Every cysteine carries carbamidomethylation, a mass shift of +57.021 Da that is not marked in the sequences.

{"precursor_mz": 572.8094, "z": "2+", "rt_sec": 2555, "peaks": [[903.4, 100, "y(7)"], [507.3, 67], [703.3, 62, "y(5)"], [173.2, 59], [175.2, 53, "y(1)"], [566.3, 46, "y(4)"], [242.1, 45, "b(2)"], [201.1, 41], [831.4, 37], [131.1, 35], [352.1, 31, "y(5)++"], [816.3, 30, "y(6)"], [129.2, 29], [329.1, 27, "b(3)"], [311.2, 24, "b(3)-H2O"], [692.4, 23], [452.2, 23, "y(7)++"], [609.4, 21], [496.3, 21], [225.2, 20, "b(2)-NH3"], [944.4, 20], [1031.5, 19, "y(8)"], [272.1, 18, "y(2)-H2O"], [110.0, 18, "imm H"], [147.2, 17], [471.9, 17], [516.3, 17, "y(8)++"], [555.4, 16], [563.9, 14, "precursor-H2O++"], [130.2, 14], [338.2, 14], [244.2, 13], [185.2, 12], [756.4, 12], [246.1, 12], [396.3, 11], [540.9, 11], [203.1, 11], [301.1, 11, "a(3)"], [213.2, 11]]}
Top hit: IQSIHYLDR
Estimated probability: 0.99
Competing matches: -
Modified residues: none
Mass error: +0.5 ppm
Cleavages seen: 6 of 8
Measured neutral mass: 1143.604 Da
Order not shown by the fragments: Y6-D8

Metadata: Biological source: Salmonella phage SPN3US. Experimental condition: material: cells; medium: M9CA medium with glucose. The peptides result from digestion with trypsin. MS instrument: Orbitrap Fusion Lumos. Fragment tolerance: 0.5 m/z.